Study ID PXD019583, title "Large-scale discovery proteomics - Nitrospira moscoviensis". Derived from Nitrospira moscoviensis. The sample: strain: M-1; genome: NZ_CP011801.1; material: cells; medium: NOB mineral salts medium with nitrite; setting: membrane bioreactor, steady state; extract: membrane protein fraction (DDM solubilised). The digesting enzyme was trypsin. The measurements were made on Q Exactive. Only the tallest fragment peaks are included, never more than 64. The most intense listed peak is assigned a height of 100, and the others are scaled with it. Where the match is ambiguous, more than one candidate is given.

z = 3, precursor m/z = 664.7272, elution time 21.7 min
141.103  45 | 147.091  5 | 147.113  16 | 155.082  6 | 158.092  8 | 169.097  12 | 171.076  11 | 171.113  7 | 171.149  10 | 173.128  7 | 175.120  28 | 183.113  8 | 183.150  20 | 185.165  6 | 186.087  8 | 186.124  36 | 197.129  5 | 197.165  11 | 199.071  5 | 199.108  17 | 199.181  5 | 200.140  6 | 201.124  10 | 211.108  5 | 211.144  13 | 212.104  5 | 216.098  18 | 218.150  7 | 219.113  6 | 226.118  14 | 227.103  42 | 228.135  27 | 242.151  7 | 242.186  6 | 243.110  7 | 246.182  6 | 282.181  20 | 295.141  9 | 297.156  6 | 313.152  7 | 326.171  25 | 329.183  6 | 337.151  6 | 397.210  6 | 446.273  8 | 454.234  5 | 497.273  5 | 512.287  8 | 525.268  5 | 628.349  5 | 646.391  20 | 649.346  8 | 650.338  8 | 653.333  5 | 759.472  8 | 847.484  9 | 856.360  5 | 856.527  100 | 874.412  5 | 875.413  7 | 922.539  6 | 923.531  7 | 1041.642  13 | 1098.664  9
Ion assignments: {"175.120": "y1+ +R", "446.273": "y4+ +SAL", "646.391": "y6+ +SI", "759.472": "y7+ +L", "856.527": "y8+ +P", "1041.642": "y10+ +GK", "847.484": "y17++", "158.092": "y1-NH3+", "282.181": "b2-NH3+", "141.103": "b2-H2O++", "228.135": "VAG internal", "326.171": "PEV internal", "397.210": "PEVA internal", "454.234": "PEVAG internal", "525.268": "PEVAGA internal"}
Top candidate: K[Carbamidomethyl]LPEVAGAQGKPLSISALR
Confidence: 0.20
Not ruled out: [Carbamidomethyl]-KLPEVAGAQGKPLSISALR [0.15]